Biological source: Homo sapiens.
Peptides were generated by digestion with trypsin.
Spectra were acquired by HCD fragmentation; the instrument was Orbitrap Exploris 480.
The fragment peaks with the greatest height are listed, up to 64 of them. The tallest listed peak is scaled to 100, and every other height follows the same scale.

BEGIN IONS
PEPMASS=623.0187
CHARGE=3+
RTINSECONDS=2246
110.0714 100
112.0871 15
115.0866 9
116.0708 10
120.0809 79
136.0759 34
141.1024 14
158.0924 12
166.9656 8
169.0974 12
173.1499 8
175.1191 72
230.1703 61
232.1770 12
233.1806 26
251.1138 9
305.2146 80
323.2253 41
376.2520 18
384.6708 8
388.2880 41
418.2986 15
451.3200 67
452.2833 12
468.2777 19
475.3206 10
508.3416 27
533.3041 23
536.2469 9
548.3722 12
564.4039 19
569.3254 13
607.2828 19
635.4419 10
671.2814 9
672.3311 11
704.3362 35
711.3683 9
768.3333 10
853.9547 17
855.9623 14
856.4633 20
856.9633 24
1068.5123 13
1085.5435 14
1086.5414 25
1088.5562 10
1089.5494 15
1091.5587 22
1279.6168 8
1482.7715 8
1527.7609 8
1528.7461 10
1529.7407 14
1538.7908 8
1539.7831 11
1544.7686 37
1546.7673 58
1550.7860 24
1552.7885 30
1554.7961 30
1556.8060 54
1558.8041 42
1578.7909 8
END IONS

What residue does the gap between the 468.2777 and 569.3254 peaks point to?
The residue matching the gap of 101.0477 is threonine (T), residue mass 101.0477.

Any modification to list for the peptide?
Yes, it is modified: a TMTpro tag on the N-terminus and a TMTpro tag on K10.

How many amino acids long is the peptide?
Residues: 10.

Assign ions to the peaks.
451.3200 is y1 | 564.4039 is y2 | 635.4419 is y3 | 468.2777 is b1 | 569.3254 is b2 | 672.3311 is b3 | 1085.5435 is b6 | 1068.5123 is b6-NH3 | 112.0871 is Imm-R-NH3 | 120.0809 is Imm-F | 136.0759 is Imm-Y | 305.2146 is whole tag

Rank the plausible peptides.
[TMTpro]-YTCQREFALK[TMTpro] [secure, 99%]

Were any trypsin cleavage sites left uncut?
The count is 1, after R5.

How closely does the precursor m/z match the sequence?
The calculated m/z is 623.0179, so the error is +1.3 ppm.

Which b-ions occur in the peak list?
b1, b2, b3 and b6.

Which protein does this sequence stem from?
Citrate synthase, mitochondrial (CS, O75390), residues 357 to 366.